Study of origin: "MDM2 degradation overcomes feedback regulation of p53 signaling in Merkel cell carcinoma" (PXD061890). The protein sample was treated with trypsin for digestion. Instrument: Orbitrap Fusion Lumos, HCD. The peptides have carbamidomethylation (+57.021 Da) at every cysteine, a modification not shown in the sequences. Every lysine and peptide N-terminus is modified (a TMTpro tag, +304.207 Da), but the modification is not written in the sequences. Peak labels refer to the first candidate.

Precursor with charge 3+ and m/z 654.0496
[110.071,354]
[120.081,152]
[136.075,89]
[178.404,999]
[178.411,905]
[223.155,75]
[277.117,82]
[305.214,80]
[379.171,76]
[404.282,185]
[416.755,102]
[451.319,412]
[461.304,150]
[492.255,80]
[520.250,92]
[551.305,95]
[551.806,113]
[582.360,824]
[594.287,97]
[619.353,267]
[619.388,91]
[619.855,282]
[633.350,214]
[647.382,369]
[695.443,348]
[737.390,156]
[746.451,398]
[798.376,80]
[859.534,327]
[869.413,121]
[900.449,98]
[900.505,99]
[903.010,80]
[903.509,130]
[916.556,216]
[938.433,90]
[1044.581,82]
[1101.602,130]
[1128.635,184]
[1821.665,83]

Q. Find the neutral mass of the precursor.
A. Taking the proton mass 1.00728 off the m/z and then multiplying by 3 gives 1959.127 Da.

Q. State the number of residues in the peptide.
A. The peptide has 12 residues.

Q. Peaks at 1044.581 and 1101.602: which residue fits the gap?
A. Subtraction gives 57.021, which matches the residue mass of glycine (G) (57.021).

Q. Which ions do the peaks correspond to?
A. {"582.360": "y2", "451.319": "y1", "746.451": "b4", "647.382": "b3", "110.071": "imm H", "695.443": "y3", "859.534": "b5", "916.556": "b6", "633.350": "b9(2+)", "404.282": "b1", "1128.635": "b8", "461.304": "b2", "1101.602": "y7", "551.806": "y7(2+) M+1", "416.755": "y4(2+)", "551.305": "y7(2+)", "619.388": "a3", "1044.581": "y6", "305.214": "tag ion"}

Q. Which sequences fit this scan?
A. VGWVLGPDHIMK (almost certain)

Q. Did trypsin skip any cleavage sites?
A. It has none.